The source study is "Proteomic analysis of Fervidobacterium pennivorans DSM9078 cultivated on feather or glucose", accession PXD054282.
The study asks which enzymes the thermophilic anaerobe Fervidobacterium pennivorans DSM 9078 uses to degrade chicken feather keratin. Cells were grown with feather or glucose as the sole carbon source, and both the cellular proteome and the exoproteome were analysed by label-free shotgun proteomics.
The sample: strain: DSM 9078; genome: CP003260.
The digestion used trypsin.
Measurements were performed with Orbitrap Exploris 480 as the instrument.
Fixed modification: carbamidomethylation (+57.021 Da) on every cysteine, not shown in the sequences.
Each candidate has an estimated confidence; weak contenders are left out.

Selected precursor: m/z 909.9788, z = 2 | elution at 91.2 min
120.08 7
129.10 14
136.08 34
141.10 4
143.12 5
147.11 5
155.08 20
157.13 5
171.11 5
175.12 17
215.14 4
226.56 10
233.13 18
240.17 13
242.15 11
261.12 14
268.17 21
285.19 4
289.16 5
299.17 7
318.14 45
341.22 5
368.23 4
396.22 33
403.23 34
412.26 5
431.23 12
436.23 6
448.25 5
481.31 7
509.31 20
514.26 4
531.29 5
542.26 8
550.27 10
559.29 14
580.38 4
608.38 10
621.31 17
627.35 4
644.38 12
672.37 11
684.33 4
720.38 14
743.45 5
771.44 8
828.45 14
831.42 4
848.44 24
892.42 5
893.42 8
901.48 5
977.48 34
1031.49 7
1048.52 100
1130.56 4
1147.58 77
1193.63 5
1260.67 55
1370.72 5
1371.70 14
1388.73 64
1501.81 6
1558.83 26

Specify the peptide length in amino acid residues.
16 residues long.

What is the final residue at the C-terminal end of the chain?
Arginine, i.e. R.

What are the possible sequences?
YPGIQLVAEQVANFNR
Posterior probability: 0.99
Next best: none found

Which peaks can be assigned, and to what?
120.08 is imm. F, 136.08 is imm. Y, 143.12 is int GI-CO, 155.08 is int PG, 171.11 is int GI, 175.12 is y1, 233.13 is a2, 242.15 is int IQ, 261.12 is b2, 268.17 is int PGI, 289.16 is y2, 299.17 is int GIQ, 318.14 is b3, 341.22 is int QLV, 396.22 is int PGIQ, 403.23 is a4, 412.26 is int GIQL, 431.23 is b4, 436.23 is y3, 509.31 is int PGIQL, 531.29 is a5, 542.26 is b5-NH3, 550.27 is y4, 559.29 is b5, 608.38 is int PGIQLV, 621.31 is y5, 644.38 is a6, 672.37 is b6, 720.38 is y6, 771.44 is b7, 828.45 is y15²⁺, 831.42 is y7-NH3, 848.44 is y7, 977.48 is y8, 1031.49 is y9-NH3, 1048.52 is y9, 1130.56 is y10-NH3, 1147.58 is y10, 1260.67 is y11, 1370.72 is y12-H2O, 1371.70 is y12-NH3, 1388.73 is y12, 1501.81 is y13, 1558.83 is y14

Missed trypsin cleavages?
The peptide contains none.